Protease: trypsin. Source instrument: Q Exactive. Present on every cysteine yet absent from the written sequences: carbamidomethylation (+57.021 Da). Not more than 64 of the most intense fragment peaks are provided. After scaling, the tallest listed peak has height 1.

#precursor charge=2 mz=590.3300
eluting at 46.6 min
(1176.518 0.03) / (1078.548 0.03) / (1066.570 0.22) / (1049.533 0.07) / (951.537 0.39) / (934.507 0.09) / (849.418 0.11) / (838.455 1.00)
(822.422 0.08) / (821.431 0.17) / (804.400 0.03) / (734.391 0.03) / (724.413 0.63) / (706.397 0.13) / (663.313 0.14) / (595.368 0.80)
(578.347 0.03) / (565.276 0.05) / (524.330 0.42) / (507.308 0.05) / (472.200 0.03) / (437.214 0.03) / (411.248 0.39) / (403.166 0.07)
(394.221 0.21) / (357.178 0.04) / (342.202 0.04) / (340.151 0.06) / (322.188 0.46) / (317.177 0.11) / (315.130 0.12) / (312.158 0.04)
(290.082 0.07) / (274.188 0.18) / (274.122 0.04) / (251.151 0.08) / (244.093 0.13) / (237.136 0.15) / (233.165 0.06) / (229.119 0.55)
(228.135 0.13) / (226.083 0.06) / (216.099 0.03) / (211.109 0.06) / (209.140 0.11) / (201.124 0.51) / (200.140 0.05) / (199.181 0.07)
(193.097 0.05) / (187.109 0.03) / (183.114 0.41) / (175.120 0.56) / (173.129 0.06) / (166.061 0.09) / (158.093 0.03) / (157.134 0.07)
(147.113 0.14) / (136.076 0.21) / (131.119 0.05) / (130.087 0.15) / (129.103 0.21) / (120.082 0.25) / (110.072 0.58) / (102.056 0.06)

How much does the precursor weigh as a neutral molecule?
1178.645 Da [(m/z − 1.00728) × 2].

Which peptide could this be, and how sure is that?
LDLNEALHVR (99%)

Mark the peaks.
y1 (175.12), y2 (274.19), y3 (411.25), y4 (524.33), y5 (595.37), y6 (724.41), y7 (838.46), y8 (951.54), y9 (1066.57), b2 (229.12), b3 (342.20), y1-NH3 (158.09), y3-NH3 (394.22), y4-NH3 (507.31), y5-NH3 (578.35), y6-H2O (706.40), y7-NH3 (821.43), y8-NH3 (934.51), y9-NH3 (1049.53), b2-H2O (211.11), a2 (201.12), int LN-CO (200.14), int HV-CO (209.14), int NE-CO (216.10), int NE-H2O (226.08), int LN (228.14), int HV (237.14), int NE (244.09), int LH (251.15), int NEA (315.13), int ALH (322.19), int LNE (357.18), imm(E) (102.06), imm(H) (110.07)

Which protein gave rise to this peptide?
Large ribosomal subunit protein bL25 (rplY, A0A0B7GS07, Treponema phagedenis), residues 150 to 159.

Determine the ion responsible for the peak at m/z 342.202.
At m/z 342.202 the ion is b3, which denotes the first 3 residues (LDL), charge 1+.

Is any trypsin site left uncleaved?
No missed cleavages.